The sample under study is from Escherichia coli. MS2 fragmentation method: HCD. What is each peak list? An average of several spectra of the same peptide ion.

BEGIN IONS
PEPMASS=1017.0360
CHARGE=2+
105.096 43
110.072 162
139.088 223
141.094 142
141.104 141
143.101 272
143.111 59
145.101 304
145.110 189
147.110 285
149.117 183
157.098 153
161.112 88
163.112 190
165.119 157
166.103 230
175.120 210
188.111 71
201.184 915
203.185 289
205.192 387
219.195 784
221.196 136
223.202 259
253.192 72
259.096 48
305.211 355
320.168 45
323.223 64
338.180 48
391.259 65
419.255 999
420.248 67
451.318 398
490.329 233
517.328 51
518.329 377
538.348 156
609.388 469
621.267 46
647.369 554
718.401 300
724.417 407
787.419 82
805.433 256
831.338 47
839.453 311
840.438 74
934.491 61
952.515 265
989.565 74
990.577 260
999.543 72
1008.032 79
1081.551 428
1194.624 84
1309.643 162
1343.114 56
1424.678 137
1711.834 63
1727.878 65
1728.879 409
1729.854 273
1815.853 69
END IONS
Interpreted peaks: 305.21 is whole tag; 391.26 is a(1); 419.26 is b(1); 451.32 is y(1); 490.33 is a(2); 518.33 is b(2); 538.35 is y(2); 609.39 is y(3); 647.37 is b(3); 718.40 is b(4); 724.42 is y(4); 787.42 is b(5)-18; 805.43 is b(5); 839.45 is y(5); 934.49 is b(6)-18; 952.52 is b(6); 1008.03 is prec-18^2+; 1081.55 is b(7); 1194.62 is b(8); 1309.64 is b(9); 1424.68 is b(10)
Match: [+304.2054]-NVEASFELN[+0.9840]DASK[+304.2054]
Confidence: 0.99
Mods: an iTRAQ 8-plex tag on the N-terminus, deamidation on N9 and an iTRAQ 8-plex tag on K13 | Calculated monoisotopic mass: 2032.0574 Da | Backbone bonds with an ion: 12 of 12 | Protein: Nucleotide-binding protein YajQ (yajQ, P0A8E7) | Protein positions: 34-46 | Organism: Escherichia coli | Order taken from the database: none